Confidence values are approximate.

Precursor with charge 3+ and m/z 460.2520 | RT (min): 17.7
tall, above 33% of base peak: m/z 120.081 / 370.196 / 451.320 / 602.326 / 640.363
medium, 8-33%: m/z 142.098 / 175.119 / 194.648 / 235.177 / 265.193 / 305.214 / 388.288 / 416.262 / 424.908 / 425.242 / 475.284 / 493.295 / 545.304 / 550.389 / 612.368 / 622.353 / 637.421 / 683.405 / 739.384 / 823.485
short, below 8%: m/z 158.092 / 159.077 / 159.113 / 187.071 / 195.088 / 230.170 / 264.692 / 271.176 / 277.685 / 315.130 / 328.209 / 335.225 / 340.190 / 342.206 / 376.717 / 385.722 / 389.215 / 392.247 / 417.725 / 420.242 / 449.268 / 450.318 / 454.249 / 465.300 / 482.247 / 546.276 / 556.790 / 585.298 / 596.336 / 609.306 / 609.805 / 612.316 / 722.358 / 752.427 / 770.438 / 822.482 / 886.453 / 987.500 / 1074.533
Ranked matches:
1) (tmtpro)-STFHGEQLR	99%
Mods: a TMTpro tag on the N-terminus
Molecular formula: C54[13C]7H96N16[15N]2O18
Calculated monoisotopic mass: 1377.7326 Da
Species: Mus musculus
Observed mass: 1377.734 Da
Order not shown by the fragments: none
Assignments:
m/z 120.081: imm. F
m/z 158.092: y1-NH3
m/z 159.077: int. GE-CO
m/z 175.119: y1
m/z 187.071: int. GE
m/z 195.088: int. HG
m/z 271.176: y2-NH3
m/z 305.214: cleaved tag
m/z 315.130: int. GEQ
m/z 370.196: y6^2
m/z 389.215: b4^2
m/z 392.247: b1
m/z 416.262: y3
m/z 417.725: b5^2
m/z 454.249: p-H2O^3
m/z 465.300: a2
m/z 475.284: b2-H2O
m/z 482.247: b6^2
m/z 493.295: b2
m/z 545.304: y4
m/z 546.276: b7^2
m/z 585.298: y5-NH3
m/z 602.326: y5
m/z 612.368: a3
m/z 622.353: b3-H2O
m/z 640.363: b3
m/z 722.358: y6-NH3
m/z 739.384: y6
m/z 886.453: y7
m/z 987.500: y8

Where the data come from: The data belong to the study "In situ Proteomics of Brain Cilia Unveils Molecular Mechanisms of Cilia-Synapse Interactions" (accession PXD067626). Derived from Mus musculus. Proximity biotinylation with an Arl13b-TurboID knock-in mouse was used to map the proteome of primary cilia in brain and compare it with kidney cilia. Streptavidin-enriched biotinylated proteins from TurboID and control tissues were quantified by multiplexed TMTpro proteomics after high-pH fractionation. Sample conditions: extract: streptavidin-enriched biotinylated proteins; fraction: fraction 5. The proteins had been digested by trypsin. The experiment used HCD for fragmentation.